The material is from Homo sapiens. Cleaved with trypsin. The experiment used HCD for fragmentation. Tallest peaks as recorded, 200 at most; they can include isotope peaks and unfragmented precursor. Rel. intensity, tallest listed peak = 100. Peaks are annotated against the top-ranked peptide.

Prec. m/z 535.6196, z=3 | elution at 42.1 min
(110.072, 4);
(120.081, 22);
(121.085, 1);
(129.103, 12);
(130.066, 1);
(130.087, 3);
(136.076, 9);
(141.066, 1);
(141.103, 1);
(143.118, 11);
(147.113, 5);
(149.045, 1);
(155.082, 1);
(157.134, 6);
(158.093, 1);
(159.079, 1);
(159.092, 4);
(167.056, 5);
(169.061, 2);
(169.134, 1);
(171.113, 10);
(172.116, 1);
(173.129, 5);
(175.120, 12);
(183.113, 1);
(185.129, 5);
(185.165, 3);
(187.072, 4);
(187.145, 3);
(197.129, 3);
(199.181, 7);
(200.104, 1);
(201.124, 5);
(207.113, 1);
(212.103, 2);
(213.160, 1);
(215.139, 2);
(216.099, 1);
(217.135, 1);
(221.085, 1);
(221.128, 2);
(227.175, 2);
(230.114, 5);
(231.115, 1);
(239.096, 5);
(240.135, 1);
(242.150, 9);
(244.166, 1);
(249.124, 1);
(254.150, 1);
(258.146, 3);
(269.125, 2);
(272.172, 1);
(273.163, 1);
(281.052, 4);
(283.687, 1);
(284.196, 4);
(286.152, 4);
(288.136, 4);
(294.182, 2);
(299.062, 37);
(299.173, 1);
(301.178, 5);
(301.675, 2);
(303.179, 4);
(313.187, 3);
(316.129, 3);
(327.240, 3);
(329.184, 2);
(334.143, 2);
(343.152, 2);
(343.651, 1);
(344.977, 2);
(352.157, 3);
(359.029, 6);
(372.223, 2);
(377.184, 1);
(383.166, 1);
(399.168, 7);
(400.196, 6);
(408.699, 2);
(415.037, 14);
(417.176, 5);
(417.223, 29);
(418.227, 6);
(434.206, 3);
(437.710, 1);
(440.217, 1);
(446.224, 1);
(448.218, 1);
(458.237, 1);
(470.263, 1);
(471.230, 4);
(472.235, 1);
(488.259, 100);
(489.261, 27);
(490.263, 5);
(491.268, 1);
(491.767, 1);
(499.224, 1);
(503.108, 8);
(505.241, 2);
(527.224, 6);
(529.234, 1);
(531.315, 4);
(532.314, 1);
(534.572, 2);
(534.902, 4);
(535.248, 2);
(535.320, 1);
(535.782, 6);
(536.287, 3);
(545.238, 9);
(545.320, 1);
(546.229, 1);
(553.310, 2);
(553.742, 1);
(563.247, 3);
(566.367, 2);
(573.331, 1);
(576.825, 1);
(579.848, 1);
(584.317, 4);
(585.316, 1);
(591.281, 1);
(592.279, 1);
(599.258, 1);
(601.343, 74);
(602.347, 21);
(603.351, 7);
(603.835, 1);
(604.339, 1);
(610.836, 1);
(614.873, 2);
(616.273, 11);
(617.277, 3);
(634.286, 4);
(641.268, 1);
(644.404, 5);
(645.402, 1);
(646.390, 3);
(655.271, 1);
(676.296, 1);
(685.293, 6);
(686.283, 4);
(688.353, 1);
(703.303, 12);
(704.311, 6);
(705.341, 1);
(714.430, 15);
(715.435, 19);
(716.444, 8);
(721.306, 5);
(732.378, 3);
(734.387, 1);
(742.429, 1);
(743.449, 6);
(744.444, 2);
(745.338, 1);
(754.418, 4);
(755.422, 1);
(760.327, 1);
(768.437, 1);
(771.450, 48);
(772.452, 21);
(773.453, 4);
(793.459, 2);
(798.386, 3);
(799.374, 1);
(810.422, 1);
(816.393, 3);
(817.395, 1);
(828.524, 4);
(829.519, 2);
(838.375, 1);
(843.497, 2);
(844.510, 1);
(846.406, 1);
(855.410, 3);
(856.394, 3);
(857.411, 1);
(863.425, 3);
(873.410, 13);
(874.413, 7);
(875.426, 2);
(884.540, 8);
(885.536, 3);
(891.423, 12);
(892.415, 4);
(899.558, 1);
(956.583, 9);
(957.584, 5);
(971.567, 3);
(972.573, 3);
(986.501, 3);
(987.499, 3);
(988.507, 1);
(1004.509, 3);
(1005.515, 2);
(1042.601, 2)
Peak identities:
- y1, 175.120
- y2, 303.179
- y3, 417.223
- y4, 488.259
- y5, 601.343
- y5^2+, 301.178
- y6, 714.430
- y7, 771.450
- y8, 884.540
- y9, 971.567
- y10, 1042.601
- b2, 187.072
- b3, 334.143
- b5, 563.247
- b6, 634.286
- b9, 891.423
- b10, 1004.509
- y1-NH3, 158.093
- y2-NH3, 286.152
- y3-NH3, 400.196
- y4-NH3, 471.230
- y5-NH3, 584.317
- y7-NH3, 754.418
- y11-H2O^2+, 576.825
- b2-H2O, 169.061
- b3-H2O, 316.129
- b4-H2O, 417.176
- b5-H2O, 545.238
- b6-H2O, 616.273
- b7-H2O, 703.303
- b8-H2O, 816.393
- b9-H2O, 873.410
- b10-H2O, 986.501
- a2, 159.079
- a9, 863.425
- int(LG-CO), 143.118
- int(LA-CO), 157.134
- int(LG), 171.113
- int(SL-CO), 173.129
- int(SL-H2O), 183.113
- int(LA), 185.129
- int(LL-CO), 199.181
- int(QA), 200.104
- int(SL), 201.124
- int(TQ-H2O), 212.103
- int(FT-CO), 221.128
- int(LL), 227.175
- int(TQ), 230.114
- int(FT-H2O), 231.115
- int(SLG-H2O), 240.135
- int(FT), 249.124
- int(SLG), 258.146
- int(LGL), 284.196
- int(LAN), 299.173
- int(ASLG), 329.184
- int(FTQ), 377.184
- int(GFTQ), 434.206
- int(FTQA), 448.218
- imm. F, 120.081
- imm. F iso1, 121.085
- int(LG) iso1, 172.116
- y3 iso1, 418.227
- y4-NH3 iso1, 472.235
- y4 iso1, 489.261
- y4 iso2, 490.263
- y4 iso3, 491.268
- y5-NH3 iso1, 585.316
- y5 iso1, 602.347
- y5 iso2, 603.351
- b6-H2O iso1, 617.277
- b7-H2O iso1, 704.311
- y7-NH3 iso1, 755.422
- y7 iso1, 772.452
- y7 iso2, 773.453
- b8-H2O iso1, 817.395
- b9-H2O iso1, 874.413
- y8 iso1, 885.536
- y9 iso1, 972.573
- b10-H2O iso1, 987.499
- b10-H2O iso2, 988.507
- b10 iso1, 1005.515
Best candidate: EGFTQASLGLLANQR
Confidence: 99%
Competing matches: -
Modifications: none | Theoretical neutral mass: 1603.8318 Da | Matched intensity: 64% | From protein: Syndetin (VPS50, Q96JG6) | Position in protein: 148-162 | Species: Homo sapiens | Precursor neutral mass: 1603.837 Da | Order taken from the database: E1-G2, T4-Q5